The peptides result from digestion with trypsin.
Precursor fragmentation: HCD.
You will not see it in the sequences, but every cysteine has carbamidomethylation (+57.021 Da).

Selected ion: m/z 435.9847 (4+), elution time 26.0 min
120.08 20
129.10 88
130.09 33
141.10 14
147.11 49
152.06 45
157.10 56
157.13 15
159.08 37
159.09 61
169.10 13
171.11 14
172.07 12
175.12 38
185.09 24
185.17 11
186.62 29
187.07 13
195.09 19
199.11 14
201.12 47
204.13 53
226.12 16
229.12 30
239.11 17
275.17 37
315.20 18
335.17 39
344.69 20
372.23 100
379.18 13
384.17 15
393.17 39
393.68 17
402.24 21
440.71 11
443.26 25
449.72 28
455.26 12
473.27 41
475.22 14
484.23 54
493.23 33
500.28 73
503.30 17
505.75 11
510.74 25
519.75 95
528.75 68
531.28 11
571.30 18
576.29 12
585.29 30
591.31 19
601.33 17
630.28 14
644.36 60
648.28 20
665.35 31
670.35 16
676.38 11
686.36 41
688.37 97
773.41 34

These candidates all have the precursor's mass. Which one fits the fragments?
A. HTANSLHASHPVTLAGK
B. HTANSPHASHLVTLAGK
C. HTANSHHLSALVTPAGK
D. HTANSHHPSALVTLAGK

C.

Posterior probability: 99%
Ion assignments:
147.11: y1
204.13: y2
275.17: y3
372.23: y4
186.62: y4 2+
473.27: y5
239.11: b2
648.28: b6
449.72: b8 2+
493.23: b9 2+
528.75: b10 2+
585.29: b11 2+
129.10: y1-H2O
130.09: y1-NH3
455.26: y5-H2O
630.28: b6-H2O
384.17: b7-H2O 2+
440.71: b8-H2O 2+
484.23: b9-H2O 2+
519.75: b10-H2O 2+
576.29: b11-H2O 2+
226.12: PAG internal